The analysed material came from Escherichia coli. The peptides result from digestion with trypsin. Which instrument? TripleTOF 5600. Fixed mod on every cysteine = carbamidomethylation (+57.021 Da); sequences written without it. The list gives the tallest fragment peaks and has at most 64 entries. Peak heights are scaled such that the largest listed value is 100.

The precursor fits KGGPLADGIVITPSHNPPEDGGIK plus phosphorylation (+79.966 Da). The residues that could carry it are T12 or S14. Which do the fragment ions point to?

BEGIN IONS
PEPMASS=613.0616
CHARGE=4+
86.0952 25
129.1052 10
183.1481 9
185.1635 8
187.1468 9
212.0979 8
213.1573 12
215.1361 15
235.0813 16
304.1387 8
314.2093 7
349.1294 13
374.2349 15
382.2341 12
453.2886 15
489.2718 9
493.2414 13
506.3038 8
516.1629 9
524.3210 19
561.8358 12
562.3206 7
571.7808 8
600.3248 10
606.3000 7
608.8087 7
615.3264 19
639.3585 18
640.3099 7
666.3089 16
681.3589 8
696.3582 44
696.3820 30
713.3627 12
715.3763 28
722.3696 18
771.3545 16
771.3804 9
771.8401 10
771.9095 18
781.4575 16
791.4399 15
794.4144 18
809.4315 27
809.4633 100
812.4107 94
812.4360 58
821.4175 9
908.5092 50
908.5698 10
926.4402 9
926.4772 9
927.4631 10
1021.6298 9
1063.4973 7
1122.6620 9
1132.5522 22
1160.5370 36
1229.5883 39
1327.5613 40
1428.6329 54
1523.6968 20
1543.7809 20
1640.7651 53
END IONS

Supporting ion data: b12^2+ at 561.8358, b12 at 1122.6620 and y12 at 1327.5613. Fit: S14, not T12. It is on S14, making the peptide KGGPLADGIVITPS[+79.9663]HNPPEDGGIK.

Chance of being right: 0.95
Peak annotations:
| m/z | ion |
|---|---|
| 809.46 | b9 |
| 812.41 | y8 |
| 1428.63 | y13 |
| 1640.77 | y15 |
| 908.51 | b10 |
| 696.36 | b8 |
| 1327.56 | y12 |
| 1229.59 | y12-H3PO4 |
| 715.38 | y7 |
| 86.10 | imm(L/I) |
| 1132.55 | y22^2+ |
| 1523.70 | y14-H2O |
| 524.32 | b6 |
| 639.36 | b7 |
| 771.91 | y15-H3PO4^2+ |
| 722.37 | y14-H3PO4^2+ |
| 794.41 | y8-H2O |
| 666.31 | y19^3+ |
| 771.35 | y14^2+ |
| 781.46 | a9 |
| 791.44 | b9-H2O |
| 374.23 | y4 |
| 453.29 | b5 |
| 561.84 | b12^2+ |
| 1122.66 | b12 |
| 489.27 | y5 |
| 516.16 | PS[+79.9663]HN internal |
| 926.44 | y9 |
| 506.30 | b6-H2O |
| 314.21 | VIT internal |
| 608.81 | precursor-NH3^4+ |
| 1063.50 | y10 |